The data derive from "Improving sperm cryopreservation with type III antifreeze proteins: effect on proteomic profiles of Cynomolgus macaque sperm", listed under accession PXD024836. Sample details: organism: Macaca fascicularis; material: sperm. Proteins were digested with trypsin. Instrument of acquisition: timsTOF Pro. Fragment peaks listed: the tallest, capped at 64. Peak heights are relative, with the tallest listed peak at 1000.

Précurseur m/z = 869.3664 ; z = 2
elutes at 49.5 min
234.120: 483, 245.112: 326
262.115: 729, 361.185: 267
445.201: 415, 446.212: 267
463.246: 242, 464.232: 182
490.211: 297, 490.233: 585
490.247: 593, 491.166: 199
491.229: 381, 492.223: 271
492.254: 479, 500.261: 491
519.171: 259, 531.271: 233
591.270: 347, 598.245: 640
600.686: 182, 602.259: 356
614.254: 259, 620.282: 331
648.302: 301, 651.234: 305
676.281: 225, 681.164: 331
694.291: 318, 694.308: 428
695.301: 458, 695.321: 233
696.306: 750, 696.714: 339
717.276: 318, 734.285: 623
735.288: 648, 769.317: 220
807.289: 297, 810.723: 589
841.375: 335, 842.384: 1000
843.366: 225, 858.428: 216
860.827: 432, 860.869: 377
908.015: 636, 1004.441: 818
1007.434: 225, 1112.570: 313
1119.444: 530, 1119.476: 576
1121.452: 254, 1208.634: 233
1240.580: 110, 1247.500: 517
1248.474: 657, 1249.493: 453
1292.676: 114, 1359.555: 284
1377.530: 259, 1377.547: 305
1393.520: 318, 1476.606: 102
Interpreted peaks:
* 492.25 = y4
* 694.31 = y6 +SD
* 841.38 = y7 +F
* 1004.44 = y8 +Y
* 1119.48 = y9 +D
* 1377.55 = y11 +EE
* 1476.61 = y12 +V
* 262.12 = b2 +FN
* 361.19 = b3 +V
* 490.23 = b4 +E
* 734.29 = b6 +ED
* 1359.56 = y11-18
* 717.28 = b6-17
* 234.12 = a2
* 860.87 = parent-17^2
Peptide: FNVEEDYFSDYGPR
Probability: 0.99
Next best: n/a
Molecular formula: C79H104N18O27
Precursor error: -7.8 ppm
Matched intensity: 27%
Bonds covered: 8 of 13
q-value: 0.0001
Residues whose order the peaks leave open: F1-N2, S9-D10, Y11-R14